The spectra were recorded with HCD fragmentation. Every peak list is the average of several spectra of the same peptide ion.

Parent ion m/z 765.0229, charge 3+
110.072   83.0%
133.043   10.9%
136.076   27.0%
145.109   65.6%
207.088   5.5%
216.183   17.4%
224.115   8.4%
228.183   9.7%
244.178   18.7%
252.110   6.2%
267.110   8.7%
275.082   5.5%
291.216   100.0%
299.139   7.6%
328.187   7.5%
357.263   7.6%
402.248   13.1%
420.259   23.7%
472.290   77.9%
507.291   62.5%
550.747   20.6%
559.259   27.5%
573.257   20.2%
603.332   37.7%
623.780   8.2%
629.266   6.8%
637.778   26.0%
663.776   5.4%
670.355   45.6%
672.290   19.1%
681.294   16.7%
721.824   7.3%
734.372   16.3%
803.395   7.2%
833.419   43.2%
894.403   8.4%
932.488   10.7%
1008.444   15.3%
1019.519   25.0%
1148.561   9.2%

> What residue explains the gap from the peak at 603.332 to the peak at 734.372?
The distance between the peaks is 131.040, which fits the residue mass of methionine (M), 131.040.

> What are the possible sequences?
1) [iTRAQ4plex]-VLDMMC[Carbamidomethyl]NHESVYYSEK[iTRAQ4plex] (confidence 0.99)

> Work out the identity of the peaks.
- 110.072: Imm-H
- 133.043: Imm-C(cam)
- 136.076: Imm-Y
- 145.109: tag ion
- 216.183: a1
- 224.115: NH-CO internal
- 244.178: b1
- 252.110: NH internal
- 267.110: HE internal
- 275.082: C[Carbamidomethyl]N internal
- 291.216: y1
- 357.263: b2
- 402.248: y2-H2O
- 420.259: y2
- 472.290: b3
- 507.291: y3
- 573.257: b8++
- 603.332: b4
- 629.266: b9-NH3++
- 637.778: b9++
- 670.355: y4
- 672.290: b10-H2O++
- 681.294: b10++
- 721.824: b11-H2O++
- 734.372: b5
- 833.419: y5
- 894.403: b6
- 932.488: y6
- 1008.444: b7
- 1019.519: y7
- 1148.561: y8

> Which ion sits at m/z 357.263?
The ion at m/z 357.263 is b2, corresponding to the first 2 residues (VL), charge 1+.

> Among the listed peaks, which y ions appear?
y1, y2, y3, y4, y5, y6, y7 and y8.

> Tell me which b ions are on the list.
b1, b2, b3, b4, b5, b6, b7, b8, b9 and b10.